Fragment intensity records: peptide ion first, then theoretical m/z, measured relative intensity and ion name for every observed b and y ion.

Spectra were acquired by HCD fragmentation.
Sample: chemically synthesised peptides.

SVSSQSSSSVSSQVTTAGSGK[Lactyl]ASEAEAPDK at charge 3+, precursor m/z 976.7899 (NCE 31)
147.11:18% y1|187.11:20% b2|262.14:15% y2|274.14:7% b3|359.19:100% y3
361.17:4% b4|430.23:56% y4|489.23:8% b5|559.27:20% y5|576.26:4% b6
587.78:4% y11 2+|630.31:14% y6|631.30:7% y12 2+|663.29:7% b7|695.33:3% y14 2+
750.33:4% b8|759.35:10% y7|837.36:4% b9|846.38:26% y8|909.94:8% y18 2+
917.42:27% y9|936.43:1% b10|953.46:9% y19 2+|1117.54:6% y10|1174.56:14% y11
1238.55:1% b13|1261.59:15% y12|1318.61:34% y13|1591.74:2% y16

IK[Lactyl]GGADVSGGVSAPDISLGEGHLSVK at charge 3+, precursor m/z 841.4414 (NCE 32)
147.11:45% y1|246.18:14% y2|314.21:35% b2|333.21:27% y3|357.20:11% b7 2+
371.23:8% b3|385.21:4% y7 2+|428.25:83% b4|429.22:23% b9 2+|446.30:12% y4
457.73:8% b10 2+|470.27:6% y9 2+|507.27:14% b11 2+|513.78:13% y10 2+|550.78:6% b12 2+
570.32:1% y11 2+|614.31:59% b6|640.38:51% y6|676.36:25% y13 2+|692.34:14% b15 2+
711.88:21% y14 2+|713.38:11% b7|755.40:7% y15 2+|792.40:10% b17 2+|800.41:16% b8
826.44:38% y8|857.44:4% b9|861.95:10% y18 2+|905.47:3% y19 2+|914.46:50% b10
939.53:18% y9|1013.53:2% b11|1026.56:63% y10|1076.55:5% y23 2+|1100.56:5% b12
1105.06:15% y24 2+|1139.64:11% y11|1171.60:2% b13|1188.61:5% b25 2+|1254.67:32% y12
1351.72:100% y13|1383.68:3% b15|1509.79:27% y15

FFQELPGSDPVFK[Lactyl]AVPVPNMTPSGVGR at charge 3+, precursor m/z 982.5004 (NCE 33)
175.12:30% y1|423.20:6% b3|508.25:8% y10 2+|552.25:11% b4|572.32:11% y6
665.33:10% b5|804.40:7% y8|906.44:7% b8|918.45:5% y9|1015.50:33% y10
1211.62:100% y12|1310.69:5% y13

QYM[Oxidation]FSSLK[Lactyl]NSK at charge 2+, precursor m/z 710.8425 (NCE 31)
147.11:89% y1|234.14:88% y2|292.13:27% b2|348.19:86% y3|439.16:18% b3
548.30:65% y4|565.28:3% y9 2+|646.81:1% y10 2+|661.39:32% y5|748.42:77% y6
835.45:100% y7|982.52:99% y8|1073.50:1% b8|1129.56:43% y9|1187.54:1% b9
1292.62:1% y10

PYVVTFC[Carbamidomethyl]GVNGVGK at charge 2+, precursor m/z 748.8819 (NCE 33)
147.11:9% y1|204.13:13% y2|261.12:100% b2|303.20:2% y3|360.19:52% b3
360.22:8% y4|459.26:7% b4|474.27:18% y5|560.31:3% b5|573.34:4% y6
630.36:11% y7|790.39:18% y8|937.46:18% y9|1038.50:38% y10|1137.57:29% y11
1236.64:19% y12|1399.70:3% y13